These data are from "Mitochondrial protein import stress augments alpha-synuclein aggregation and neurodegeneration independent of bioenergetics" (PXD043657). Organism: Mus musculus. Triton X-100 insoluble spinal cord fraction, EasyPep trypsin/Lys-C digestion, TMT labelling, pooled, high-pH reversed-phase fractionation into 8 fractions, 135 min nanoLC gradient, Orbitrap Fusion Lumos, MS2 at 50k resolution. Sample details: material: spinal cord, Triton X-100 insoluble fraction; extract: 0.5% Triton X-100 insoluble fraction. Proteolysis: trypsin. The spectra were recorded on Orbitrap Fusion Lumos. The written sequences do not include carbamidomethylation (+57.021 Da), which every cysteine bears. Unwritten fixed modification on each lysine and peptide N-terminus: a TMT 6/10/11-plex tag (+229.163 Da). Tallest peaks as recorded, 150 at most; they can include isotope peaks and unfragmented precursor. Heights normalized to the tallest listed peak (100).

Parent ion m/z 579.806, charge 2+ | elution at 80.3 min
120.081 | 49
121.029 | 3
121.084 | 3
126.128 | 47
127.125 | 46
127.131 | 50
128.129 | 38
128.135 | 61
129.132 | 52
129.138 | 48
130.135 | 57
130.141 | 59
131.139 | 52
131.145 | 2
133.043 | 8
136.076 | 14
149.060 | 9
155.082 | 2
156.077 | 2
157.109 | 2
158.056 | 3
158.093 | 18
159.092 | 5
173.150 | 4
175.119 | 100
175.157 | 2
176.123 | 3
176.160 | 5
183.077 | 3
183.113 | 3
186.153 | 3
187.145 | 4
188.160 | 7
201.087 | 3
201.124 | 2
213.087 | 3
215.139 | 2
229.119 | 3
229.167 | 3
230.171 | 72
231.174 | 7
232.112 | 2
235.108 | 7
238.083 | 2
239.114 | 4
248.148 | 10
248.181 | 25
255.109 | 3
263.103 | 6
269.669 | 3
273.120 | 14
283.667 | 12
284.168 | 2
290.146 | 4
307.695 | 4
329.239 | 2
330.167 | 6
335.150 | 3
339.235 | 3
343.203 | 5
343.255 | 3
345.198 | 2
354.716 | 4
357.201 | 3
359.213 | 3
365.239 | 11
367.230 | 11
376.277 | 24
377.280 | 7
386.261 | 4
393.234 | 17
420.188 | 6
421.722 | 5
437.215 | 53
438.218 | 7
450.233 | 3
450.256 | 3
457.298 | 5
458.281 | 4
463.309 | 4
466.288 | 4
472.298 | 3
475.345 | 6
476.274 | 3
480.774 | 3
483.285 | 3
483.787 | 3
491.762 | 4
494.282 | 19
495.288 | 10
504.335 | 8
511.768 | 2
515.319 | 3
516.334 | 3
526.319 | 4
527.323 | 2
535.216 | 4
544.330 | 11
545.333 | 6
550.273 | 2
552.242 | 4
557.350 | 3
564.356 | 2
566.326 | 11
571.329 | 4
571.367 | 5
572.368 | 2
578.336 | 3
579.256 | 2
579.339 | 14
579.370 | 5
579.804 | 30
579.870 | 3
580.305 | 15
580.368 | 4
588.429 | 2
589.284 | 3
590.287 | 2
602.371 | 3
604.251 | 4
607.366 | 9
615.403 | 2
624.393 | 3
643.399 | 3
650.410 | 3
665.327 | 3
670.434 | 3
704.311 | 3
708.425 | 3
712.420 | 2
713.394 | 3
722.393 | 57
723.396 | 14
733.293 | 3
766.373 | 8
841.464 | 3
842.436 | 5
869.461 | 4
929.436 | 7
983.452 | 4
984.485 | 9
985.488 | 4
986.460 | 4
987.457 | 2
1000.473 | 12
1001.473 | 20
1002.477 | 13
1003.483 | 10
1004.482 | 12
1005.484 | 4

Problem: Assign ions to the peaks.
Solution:
| m/z | ion |
|---|---|
| 175.119 | y1 |
| 290.146 | y2 |
| 437.215 | y3 |
| 552.242 | y4 |
| 665.327 | y5 |
| 766.373 | y6 |
| 393.234 | b1 |
| 494.282 | b2 |
| 607.366 | b3 |
| 722.393 | b4 |
| 869.461 | b5 |
| 984.485 | b6 |
| 157.109 | y1-H2O |
| 158.093 | y1-NH3 |
| 273.120 | y2-NH3 |
| 420.188 | y3-NH3 |
| 535.216 | y4-NH3 |
| 476.274 | b2-H2O |
| 365.239 | a1 |
| 466.288 | a2 |
| 841.464 | a5 |
| 579.804 | prec^2+ |
| 187.145 | TL-CO internal |
| 201.124 | LD-CO internal |
| 215.139 | TL internal |
| 229.119 | LD internal |
| 235.108 | DF-CO internal |
| 263.103 | DF internal |
| 330.167 | TLD internal |
| 120.081 | Imm-F |
| 136.076 | Imm-Y |
| 230.171 | tag ion |
| 126.128 | tag reporter |
| 127.125 | tag reporter |
| 127.131 | tag reporter |
| 128.129 | tag reporter |
| 128.135 | tag reporter |
| 129.132 | tag reporter |
| 129.138 | tag reporter |
| 130.135 | tag reporter |
| 130.141 | tag reporter |
| 131.139 | tag reporter |
| 131.145 | tag reporter |
| 121.084 | Imm-F isotope |
| 176.123 | y1 isotope |
| 231.174 | tag ion isotope |
| 438.218 | y3 isotope |
| 495.288 | b2 isotope |
| 580.305 | prec^2+ isotope |
| 723.396 | b4 isotope |
| 985.488 | b6 isotope |

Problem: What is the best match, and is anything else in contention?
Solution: YTLDFDR
Confidence: high, 99%
Alternative assignments: n/a

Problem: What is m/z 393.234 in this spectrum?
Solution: The peak at m/z 393.234 comes from b1, that is, the first residue (Y), charge 1+.

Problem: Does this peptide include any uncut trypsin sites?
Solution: No, none.